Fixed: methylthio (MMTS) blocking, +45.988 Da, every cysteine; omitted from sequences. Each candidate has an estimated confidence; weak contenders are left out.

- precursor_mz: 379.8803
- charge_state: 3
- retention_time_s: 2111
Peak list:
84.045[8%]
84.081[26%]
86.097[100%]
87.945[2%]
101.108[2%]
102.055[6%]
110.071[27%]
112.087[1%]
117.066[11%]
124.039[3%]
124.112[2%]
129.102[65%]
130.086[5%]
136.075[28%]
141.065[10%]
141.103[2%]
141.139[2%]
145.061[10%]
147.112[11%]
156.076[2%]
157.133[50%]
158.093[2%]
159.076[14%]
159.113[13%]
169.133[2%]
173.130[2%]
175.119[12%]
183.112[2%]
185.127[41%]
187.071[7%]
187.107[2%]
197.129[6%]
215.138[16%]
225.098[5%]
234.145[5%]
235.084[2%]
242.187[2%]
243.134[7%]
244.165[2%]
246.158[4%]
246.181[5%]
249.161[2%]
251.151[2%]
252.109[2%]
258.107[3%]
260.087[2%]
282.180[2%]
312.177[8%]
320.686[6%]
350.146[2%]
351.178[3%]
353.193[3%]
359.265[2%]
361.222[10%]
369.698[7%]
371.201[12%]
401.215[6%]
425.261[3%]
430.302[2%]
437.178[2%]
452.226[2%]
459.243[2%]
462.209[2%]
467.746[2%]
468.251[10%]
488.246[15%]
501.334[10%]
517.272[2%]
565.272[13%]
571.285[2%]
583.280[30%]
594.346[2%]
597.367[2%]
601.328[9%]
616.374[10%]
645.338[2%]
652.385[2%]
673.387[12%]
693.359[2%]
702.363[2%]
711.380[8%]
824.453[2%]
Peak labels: 147.112 y1 +K, 234.145 y2 +S, 371.201 y3 +H, 583.280 y5 +PD, 711.380 y6 +K, 824.453 y7 +I, 185.127 b2 +AL, 129.102 y1-H2O, 130.086 y1-NH3, 353.193 y3-H2O, 565.272 y5-H2O, 693.359 y6-H2O, 468.251 y8-H2O++, 157.133 a2, 215.138 int. LE-CO, 225.098 int. HS, 242.187 int. IK, 243.134 int. LE, 350.146 int. PDH, 437.178 int. PDHS, 84.045 immonium E-H2O, 84.081 immonium K-NH3, 86.097 immonium L/I, 101.108 immonium K, 102.055 immonium E, 110.071 immonium H
Proposed sequence: ALEIKPDHSK
Conf.: confident, 99%
Runners-up: n/a
Precursor mass error: +0.1 ppm; Intensity explained: 62%; Backbone bonds with an ion: 7 of 9; Protein: Protein TOM71 (TOM71, P38825); Protein positions: 187-196; Precursor neutral mass: 1136.619 Da; Order taken from the database: A1-L2, P6-D7

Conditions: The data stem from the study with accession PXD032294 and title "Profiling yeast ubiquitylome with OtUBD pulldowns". The biological source of the sample is Saccharomyces cerevisiae. Digestion was done with trypsin. Data acquired on Q Exactive.